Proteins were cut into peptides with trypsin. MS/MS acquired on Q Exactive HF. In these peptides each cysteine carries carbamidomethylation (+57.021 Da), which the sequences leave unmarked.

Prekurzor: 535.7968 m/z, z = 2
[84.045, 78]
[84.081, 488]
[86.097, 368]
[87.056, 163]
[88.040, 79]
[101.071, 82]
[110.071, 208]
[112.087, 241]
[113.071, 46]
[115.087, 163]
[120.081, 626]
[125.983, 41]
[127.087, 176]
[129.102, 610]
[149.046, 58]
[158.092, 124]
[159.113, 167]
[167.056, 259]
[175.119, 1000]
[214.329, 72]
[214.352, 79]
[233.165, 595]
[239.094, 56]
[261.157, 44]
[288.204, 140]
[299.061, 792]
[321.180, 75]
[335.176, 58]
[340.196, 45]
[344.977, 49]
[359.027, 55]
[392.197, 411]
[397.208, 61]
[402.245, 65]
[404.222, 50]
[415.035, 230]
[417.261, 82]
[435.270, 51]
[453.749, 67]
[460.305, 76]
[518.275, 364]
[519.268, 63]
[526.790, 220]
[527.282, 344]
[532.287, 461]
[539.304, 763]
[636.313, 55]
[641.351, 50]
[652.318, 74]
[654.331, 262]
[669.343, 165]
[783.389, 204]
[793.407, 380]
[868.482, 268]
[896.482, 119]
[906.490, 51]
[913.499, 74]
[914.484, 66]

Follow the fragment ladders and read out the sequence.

Precursor neutral mass is 1069.579 Da (m/z 535.7968, charge state 2+).

Series: y; read from: C-terminus; start: water plus a proton (19.018):
y1 175.119: +156.101 = R
y2 288.204: +113.085 = L/I
y3 402.245: +114.041 = N
y4 539.304: +137.059 = H
y5 654.331: +115.027 = D
Between the last y ion and the whole peptide (MH+): 416.26 = an unresolved gap

The b series goes from the N-terminus, and its starting value is a proton (1.007):
b2 261.157: +260.150 = possibly F + L/I (order not shown)
b3 417.261: +156.104 = R
b4 532.287: +115.026 = D
b5 669.343: +137.056 = H
b6 783.389: +114.046 = N
b7 896.482: +113.093 = L/I
MH+ minus water minus the last b ion: 156.09 = R

Sequence with mass gaps: <260.150>RDHNLR. L = Leu or Ile.

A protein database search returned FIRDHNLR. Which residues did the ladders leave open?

The gap of 260.150 is FI, calculated 260.152.
Its calculated mass is 1069.578 Da, and the precursor gives 1069.579.

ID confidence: 99%
Peak labels: imm L/I at 86.097, imm N at 87.056, imm D at 88.040, imm H at 110.071, imm R-17 at 112.087, imm F at 120.081, y1-17 at 158.092, y1 at 175.119, a2 at 233.165, b2 at 261.157, y2 at 288.204, b5^2 at 335.176, b6^2 at 392.197, y6-17^2 at 397.208, y3 at 402.245, b3 at 417.261, y7-17^2 at 453.749, precursor-18^2 at 526.790, precursor-17^2 at 527.282, b4 at 532.287, y4 at 539.304, y5-18 at 636.313, a5 at 641.351, b5-17 at 652.318, y5 at 654.331, b5 at 669.343, b6 at 783.389, y6-17 at 793.407, a7 at 868.482, b7 at 896.482, y7-17 at 906.490